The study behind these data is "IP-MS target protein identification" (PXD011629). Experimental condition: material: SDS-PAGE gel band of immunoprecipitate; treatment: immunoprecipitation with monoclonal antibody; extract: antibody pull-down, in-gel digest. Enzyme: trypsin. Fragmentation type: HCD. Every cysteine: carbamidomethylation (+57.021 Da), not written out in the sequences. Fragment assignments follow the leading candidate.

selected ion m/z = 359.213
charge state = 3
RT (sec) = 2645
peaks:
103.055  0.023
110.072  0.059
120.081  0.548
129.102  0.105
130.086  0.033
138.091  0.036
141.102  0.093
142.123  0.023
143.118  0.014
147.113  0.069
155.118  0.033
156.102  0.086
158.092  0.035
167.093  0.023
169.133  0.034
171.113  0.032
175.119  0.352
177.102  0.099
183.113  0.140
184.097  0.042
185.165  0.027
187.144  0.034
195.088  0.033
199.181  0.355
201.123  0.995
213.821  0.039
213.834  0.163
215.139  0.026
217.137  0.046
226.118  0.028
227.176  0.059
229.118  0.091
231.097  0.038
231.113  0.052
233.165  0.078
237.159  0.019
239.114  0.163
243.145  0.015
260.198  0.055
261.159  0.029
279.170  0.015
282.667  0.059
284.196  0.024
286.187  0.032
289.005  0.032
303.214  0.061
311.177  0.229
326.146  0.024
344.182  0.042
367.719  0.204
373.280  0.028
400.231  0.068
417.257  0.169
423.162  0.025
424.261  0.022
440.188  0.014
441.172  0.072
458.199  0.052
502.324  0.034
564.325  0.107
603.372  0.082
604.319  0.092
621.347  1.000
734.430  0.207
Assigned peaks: 120.081 [immonium F], 143.118 [int(LG-CO)], 158.092 [y1-NH3], 171.113 [int(LG)], 175.119 [y1], 199.181 [int(LL-CO)], 201.123 [a2], 227.176 [int(LL)], 229.118 [b2], 243.145 [int(NK)], 282.667 [y4^2], 284.196 [int(LLG)], 286.187 [y2-NH3], 303.214 [y2], 311.177 [y5^2], 367.719 [y6^2], 400.231 [y3-NH3], 417.257 [y3], 424.261 [y7^2], 564.325 [y4], 604.319 [y5-NH3], 621.347 [y5], 734.430 [y6]
Proposed sequence: DLLLGFNKR, almost certain, 99%
Mods: none; Formula: C49H82N14O13; Monoisotopic mass: 1074.6186 Da; Protein's organism: Homo sapiens; Precursor neutral mass: 1074.617 Da; Order taken from the database: D1-L2